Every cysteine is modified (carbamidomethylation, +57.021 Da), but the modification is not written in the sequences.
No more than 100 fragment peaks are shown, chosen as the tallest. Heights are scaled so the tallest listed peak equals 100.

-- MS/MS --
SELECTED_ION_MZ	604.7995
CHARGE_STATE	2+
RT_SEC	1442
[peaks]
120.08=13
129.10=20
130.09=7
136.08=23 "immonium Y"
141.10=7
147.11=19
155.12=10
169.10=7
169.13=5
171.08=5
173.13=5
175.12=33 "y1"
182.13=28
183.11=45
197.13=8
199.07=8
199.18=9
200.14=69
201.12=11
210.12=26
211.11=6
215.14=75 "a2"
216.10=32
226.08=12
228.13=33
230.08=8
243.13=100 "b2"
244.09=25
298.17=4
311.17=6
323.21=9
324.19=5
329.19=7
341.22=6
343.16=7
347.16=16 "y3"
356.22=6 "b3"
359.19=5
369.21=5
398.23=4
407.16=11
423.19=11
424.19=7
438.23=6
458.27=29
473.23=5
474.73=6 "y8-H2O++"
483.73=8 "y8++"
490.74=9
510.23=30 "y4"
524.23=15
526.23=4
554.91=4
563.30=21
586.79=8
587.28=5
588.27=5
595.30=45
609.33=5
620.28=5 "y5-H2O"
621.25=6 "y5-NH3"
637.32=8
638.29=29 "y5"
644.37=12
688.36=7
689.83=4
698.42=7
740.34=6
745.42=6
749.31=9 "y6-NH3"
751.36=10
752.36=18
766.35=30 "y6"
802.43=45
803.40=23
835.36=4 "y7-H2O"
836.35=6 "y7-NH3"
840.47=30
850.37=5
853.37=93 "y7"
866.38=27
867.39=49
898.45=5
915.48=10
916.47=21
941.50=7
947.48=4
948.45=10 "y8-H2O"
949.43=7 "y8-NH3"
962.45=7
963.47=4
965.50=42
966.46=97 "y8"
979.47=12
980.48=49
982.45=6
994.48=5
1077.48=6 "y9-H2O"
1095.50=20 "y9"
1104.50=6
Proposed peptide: LELSQQYGDR, very strong, 99%
Mods: none
Formula: C51H81N15O19
Calculated mass: 1207.5833 Da
Precursor mass error: +0.9 ppm
Intensity explained: 36%
Taxon: Caenorhabditis elegans
Stretches of unproven order: G8-D9

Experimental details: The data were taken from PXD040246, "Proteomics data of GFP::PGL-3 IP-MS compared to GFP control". Taxon: Caenorhabditis elegans. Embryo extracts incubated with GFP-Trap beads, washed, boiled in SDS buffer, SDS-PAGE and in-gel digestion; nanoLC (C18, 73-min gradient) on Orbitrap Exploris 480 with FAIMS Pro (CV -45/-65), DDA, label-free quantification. Conditions of this sample: material: embryos; treatment: heat stress (26 °C); extract: GFP-Trap immunoprecipitation. Protein cleavage by trypsin. Measured on Orbitrap Exploris 480 (HCD).